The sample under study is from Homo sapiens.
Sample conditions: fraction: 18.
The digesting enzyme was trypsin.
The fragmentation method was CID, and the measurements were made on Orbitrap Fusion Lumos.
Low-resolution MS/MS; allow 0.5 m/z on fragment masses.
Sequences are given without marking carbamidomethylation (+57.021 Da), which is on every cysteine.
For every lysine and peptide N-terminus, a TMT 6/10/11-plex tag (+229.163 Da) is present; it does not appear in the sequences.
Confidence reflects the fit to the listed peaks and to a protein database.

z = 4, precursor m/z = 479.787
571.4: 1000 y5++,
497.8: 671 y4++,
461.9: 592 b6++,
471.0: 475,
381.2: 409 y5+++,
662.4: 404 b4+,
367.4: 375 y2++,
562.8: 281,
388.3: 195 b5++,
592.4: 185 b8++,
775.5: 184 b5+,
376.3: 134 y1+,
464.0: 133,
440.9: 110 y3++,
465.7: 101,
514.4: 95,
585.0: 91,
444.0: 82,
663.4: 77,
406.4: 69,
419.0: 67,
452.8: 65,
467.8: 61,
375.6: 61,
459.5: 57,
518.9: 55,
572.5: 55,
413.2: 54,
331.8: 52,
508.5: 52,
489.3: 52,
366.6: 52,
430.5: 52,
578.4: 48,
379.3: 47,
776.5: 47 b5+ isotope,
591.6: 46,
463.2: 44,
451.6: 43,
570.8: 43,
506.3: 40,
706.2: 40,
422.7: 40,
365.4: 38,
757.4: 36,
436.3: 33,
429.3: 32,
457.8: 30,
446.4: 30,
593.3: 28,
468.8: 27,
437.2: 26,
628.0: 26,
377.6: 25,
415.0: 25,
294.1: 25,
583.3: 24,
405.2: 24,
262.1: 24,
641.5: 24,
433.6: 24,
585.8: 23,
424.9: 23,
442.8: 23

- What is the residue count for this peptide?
  10 amino acid residues.

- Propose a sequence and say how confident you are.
  VFDAIM[Oxidation]NFKK
Confidence: very strong

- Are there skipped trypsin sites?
  Yes: after K9 (1 in all).

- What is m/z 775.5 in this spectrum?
  The peak at m/z 775.5 belongs to b5+, i.e. the first 5 residues (VFDAI), charge 1+.